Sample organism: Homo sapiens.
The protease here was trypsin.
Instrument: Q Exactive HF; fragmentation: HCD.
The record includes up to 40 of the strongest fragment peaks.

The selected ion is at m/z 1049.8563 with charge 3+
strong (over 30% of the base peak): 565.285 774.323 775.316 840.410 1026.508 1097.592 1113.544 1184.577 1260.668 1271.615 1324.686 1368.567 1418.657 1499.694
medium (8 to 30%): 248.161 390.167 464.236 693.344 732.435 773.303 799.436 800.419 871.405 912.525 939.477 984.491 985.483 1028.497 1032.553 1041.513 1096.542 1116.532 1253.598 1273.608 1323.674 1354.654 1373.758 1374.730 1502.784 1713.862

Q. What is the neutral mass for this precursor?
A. 3146.547 Da, from (m/z − 1.00728) × 3.

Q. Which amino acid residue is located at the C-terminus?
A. Lysine, K.

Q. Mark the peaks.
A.
- y2, 248.16
- y4, 464.24
- y5, 565.29
- y6, 693.34
- y7, 840.41
- y8, 939.48
- y9, 1026.51
- y10, 1113.54
- y11, 1184.58
- y12, 1271.62
- y13, 1418.66
- b7, 799.44
- b8, 912.53
- b10, 1097.59
- b11, 1260.67
- b12, 1373.76
- b13, 1502.78
- y12-H2O, 1253.60
- y13-CH4SO, 1354.65
- b14-NH3 2+, 800.42
- b20-NH3 2+, 1096.54

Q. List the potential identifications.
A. {"LKSENQVLGQYIENLM[+15.9949]SASSVFQTTDTK": 0.99}

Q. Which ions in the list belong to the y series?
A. y2, y4, y5, y6, y7, y8, y9, y10, y11, y12 and y13.

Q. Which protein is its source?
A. Short coiled-coil protein (SCOC, Q9UIL1), residues 128 to 155.

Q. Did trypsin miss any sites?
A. 1 left uncut: after K2.

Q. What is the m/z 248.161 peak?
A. The ion y2 gives the peak at m/z 248.161; it corresponds to the last 2 residues (TK), charge 1+.